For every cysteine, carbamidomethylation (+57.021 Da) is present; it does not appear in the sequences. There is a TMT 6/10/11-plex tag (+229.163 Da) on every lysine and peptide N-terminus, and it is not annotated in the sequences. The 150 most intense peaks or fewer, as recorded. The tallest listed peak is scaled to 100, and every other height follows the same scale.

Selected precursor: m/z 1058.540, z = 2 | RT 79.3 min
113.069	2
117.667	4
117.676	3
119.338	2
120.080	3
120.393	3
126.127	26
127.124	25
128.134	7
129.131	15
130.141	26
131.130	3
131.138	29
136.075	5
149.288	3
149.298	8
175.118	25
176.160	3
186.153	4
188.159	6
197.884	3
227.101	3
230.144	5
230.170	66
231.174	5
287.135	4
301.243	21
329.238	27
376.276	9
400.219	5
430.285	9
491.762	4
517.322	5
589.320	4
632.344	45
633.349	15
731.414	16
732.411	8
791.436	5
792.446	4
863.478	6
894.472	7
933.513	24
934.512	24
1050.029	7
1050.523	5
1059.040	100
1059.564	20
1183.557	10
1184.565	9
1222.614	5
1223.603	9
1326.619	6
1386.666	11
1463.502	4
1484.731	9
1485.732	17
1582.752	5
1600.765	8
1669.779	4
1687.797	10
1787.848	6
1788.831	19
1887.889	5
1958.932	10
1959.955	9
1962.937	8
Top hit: VTSDVYSSDAAFGGILER
Reliability: 0.99
PTMs: only the fixed ones
Molecular formula: C90[13C]4H147N22[15N]O32
Monoisotopic mass: 2115.0687 Da
Neutral mass: 2115.065 Da
Peptide ends: one end was not made by the enzyme
Annotation:
* 120.080 = imm. F
* 126.127 = reporter ion
* 127.124 = reporter ion
* 128.134 = reporter ion
* 129.131 = reporter ion
* 130.141 = reporter ion
* 131.138 = reporter ion
* 136.075 = imm. Y
* 175.118 = y1
* 230.170 = cleaved tag
* 231.174 = cleaved tag 13C
* 287.135 = y2-NH3
* 301.243 = a1
* 329.238 = b1
* 400.219 = y3-NH3
* 430.285 = b2
* 517.322 = b3
* 632.344 = b4
* 633.349 = b4 13C
* 731.414 = b5
* 732.411 = b5 13C
* 791.436 = y7
* 792.446 = y7 13C
* 894.472 = b6
* 933.513 = y9
* 934.512 = y9 13C
* 1050.029 = parent-NH3++
* 1050.523 = parent-NH3++ 13C
* 1183.557 = b9
* 1184.565 = b9 13C
* 1222.614 = y12
* 1484.731 = y14
* 1582.752 = y15-NH3
* 1669.779 = y16-NH3
* 1787.848 = y17

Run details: Species in the dataset: Homo sapiens and Mus musculus. Digestion of the proteins employed trypsin. Fragmentation was carried out by HCD.